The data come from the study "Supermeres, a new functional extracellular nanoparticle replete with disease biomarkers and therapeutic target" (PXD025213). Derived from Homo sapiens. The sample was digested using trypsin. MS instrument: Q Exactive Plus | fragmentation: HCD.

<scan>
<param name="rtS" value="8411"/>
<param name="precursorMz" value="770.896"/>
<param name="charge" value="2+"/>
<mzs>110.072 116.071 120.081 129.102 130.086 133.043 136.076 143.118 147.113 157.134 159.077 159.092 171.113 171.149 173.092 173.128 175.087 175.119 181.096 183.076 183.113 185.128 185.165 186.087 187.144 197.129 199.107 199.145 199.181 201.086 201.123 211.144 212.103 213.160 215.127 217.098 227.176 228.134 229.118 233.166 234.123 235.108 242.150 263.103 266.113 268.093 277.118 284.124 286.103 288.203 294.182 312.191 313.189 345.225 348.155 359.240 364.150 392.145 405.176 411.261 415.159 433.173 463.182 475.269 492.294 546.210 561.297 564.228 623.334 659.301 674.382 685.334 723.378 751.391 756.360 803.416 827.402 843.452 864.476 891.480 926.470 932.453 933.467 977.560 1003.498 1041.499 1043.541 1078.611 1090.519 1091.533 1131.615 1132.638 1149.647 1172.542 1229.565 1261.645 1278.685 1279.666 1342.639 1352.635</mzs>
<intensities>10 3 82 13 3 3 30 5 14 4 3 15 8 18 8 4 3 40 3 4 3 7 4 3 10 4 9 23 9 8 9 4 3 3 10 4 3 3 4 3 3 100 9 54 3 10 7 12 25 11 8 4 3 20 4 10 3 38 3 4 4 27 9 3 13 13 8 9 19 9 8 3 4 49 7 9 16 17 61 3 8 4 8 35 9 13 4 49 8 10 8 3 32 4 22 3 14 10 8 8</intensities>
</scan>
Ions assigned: 120.08 = immonium F, 143.12 = GL-CO internal, 171.11 = GL internal, 173.09 = AT internal, 175.12 = y1, 183.08 = EA-H2O internal, 199.18 = LL-CO internal, 201.09 = EA internal, 227.18 = LL internal, 235.11 = a2, 242.15 = LQ internal, 263.10 = b2, 277.12 = FE internal, 288.20 = y2, 345.23 = y3, 348.16 = FEA internal, 364.15 = a3, 392.15 = b3, 463.18 = b4, 475.27 = y4-NH3, 492.29 = y4, 564.23 = b5, 623.33 = y5, 659.30 = b6-H2O, 751.39 = y6, 864.48 = y7, 977.56 = y8, 1078.61 = y9, 1149.65 = y10, 1278.69 = y11
Assignment: DFEATLLQMFGLR (confidence 0.99)
PTMs: none; Formula: C70H109N17O20S; Monoisotopic mass: 1539.7755 Da; Intensity explained: 56%; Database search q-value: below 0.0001; Protein match: Bone morphogenetic protein 4 (BMP4, P12644)